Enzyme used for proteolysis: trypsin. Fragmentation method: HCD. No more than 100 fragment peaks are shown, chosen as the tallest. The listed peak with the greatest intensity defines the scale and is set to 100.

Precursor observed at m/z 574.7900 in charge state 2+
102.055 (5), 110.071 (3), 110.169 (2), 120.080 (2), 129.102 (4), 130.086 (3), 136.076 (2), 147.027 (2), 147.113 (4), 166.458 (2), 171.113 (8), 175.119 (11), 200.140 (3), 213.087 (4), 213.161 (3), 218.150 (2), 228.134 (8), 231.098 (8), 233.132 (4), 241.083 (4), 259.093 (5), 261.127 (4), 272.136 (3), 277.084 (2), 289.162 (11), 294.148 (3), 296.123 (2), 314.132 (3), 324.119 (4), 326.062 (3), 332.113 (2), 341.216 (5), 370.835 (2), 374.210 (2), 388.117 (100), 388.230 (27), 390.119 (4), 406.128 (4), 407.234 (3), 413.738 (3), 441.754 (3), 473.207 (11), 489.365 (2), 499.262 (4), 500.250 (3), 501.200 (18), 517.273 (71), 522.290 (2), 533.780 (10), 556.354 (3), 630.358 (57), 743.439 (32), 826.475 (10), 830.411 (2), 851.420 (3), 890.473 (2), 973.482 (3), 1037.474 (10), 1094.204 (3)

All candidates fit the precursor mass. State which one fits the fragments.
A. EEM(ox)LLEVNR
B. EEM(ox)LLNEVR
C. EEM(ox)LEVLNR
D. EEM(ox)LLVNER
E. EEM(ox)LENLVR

Candidate A: EEM(ox)LLEVNR. Matching b and y ions: 9 for A, 7 for B, 7 for C, 7 for D and 6 for E.

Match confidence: 0.90
Interpreted peaks:
| m/z | ion |
|---|---|
| 102.055 | a(1) |
| 175.119 | y(1) |
| 231.098 | a(2) |
| 233.132 | M(ox)L-28 internal |
| 241.083 | b(2)-18 |
| 259.093 | b(2) |
| 261.127 | M(ox)L internal |
| 272.136 | y(2)-17 |
| 277.084 | EM(ox) internal |
| 289.162 | y(2) |
| 374.210 | M(ox)LL internal |
| 388.117 | b(3)-18 |
| 388.230 | y(3) |
| 406.128 | b(3) |
| 499.262 | y(4)-18 |
| 500.250 | y(4)-17 |
| 501.200 | b(4)-18 |
| 517.273 | y(4) |
| 630.358 | y(5) |
| 743.439 | y(6) |
| 826.475 | y(7)-64 |
| 890.473 | y(7) |